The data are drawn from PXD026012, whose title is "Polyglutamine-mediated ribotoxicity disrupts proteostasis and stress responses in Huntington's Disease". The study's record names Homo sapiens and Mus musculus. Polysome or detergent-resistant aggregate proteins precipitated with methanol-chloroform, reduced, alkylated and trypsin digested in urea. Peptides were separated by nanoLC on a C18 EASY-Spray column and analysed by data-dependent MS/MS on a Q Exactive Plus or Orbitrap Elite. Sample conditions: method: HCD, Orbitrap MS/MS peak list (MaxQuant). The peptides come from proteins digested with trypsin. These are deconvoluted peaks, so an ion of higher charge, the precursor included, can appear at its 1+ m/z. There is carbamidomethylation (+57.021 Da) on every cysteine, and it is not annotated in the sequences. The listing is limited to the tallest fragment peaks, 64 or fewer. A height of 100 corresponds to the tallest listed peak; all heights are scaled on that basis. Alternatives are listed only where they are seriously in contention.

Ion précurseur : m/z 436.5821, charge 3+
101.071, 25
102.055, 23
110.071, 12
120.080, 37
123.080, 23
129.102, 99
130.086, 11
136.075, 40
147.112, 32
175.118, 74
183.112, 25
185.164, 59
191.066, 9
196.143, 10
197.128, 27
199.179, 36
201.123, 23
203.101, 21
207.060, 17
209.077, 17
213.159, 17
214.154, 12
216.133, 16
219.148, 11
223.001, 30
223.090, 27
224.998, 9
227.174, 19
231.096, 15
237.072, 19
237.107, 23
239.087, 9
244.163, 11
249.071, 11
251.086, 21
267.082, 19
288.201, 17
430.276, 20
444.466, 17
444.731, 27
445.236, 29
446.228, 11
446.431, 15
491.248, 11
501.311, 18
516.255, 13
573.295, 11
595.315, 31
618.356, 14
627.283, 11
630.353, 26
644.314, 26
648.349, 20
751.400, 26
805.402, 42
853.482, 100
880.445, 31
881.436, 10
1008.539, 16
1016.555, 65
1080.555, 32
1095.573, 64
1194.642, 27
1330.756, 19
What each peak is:
175.118,y1+ +R
595.315,y5+
751.400,y7+ +GV
880.445,y8+ +E
1008.539,y9+ +K
1095.573,y10+ +S
1194.642,y11+ +V
213.159,b2+ +IV
185.164,a2+
102.055,Imm-E
136.075,Imm-Y
Proposed peptide: IVSKEGVSGLYR (prob. 99%)
Calculated mass: 1306.7245 Da
Mass error: -0.0 ppm
Intensity explained: 25%
Cleavages seen: 7 of 11
Source protein: Mitochondrial adenyl nucleotide antiporter SLC25A24 (Slc25a24, Q8BMD8)
Protein positions: 432-443
Organism: Mus musculus
Neutral mass: 1306.724 Da